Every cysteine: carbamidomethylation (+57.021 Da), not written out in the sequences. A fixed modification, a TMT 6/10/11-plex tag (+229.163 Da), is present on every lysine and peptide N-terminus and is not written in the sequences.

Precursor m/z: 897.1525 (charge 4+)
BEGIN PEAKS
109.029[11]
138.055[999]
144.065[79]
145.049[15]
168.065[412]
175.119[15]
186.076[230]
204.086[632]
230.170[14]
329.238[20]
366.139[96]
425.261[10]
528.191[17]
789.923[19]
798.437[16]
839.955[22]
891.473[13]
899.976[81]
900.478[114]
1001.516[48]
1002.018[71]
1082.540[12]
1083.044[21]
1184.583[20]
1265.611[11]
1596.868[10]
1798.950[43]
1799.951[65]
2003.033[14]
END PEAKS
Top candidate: VVN[+1987.7138]STTGPGEHLR at M+2 (0.90)
Matched intensity: 96% | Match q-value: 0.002 | From protein: Thrombospondin-1 (Thbs1, P35441) | Measured neutral mass: 3584.581 Da (M+2 peak)
Fragment assignments:
| m/z | ion |
|---|---|
| 138.055 | HexNAc fragment |
| 144.065 | HexNAc fragment |
| 168.065 | HexNAc-2H2O |
| 175.119 | y1 |
| 186.076 | HexNAc-H2O |
| 204.086 | HexNAc |
| 230.170 | cleaved tag |
| 329.238 | b1 |
| 366.139 | HexHexNAc |
| 425.261 | y3 |
| 528.191 | Hex2HexNAc |
| 798.437 | Y0 2+ |
| 899.976 | Y1 2+ |
| 900.478 | Y1 2+ iso1 |
| 1001.516 | Y2 2+ |
| 1002.018 | Y2 2+ iso1 |
| 1082.540 | Y3 2+ |
| 1083.044 | Y3 2+ iso1 |
| 1798.950 | Y1 |
| 1799.951 | Y1 iso1 |

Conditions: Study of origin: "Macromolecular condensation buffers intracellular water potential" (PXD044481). Source species: Mus musculus. Sample conditions: material: primary lung fibroblasts; tmt channels: control, hypoosmotic, hyperosmotic, low temperature, high temperature (duplicates) mixed in one run. Protease used: trypsin. Acquisition details: instrument Q Exactive, fragmentation HCD.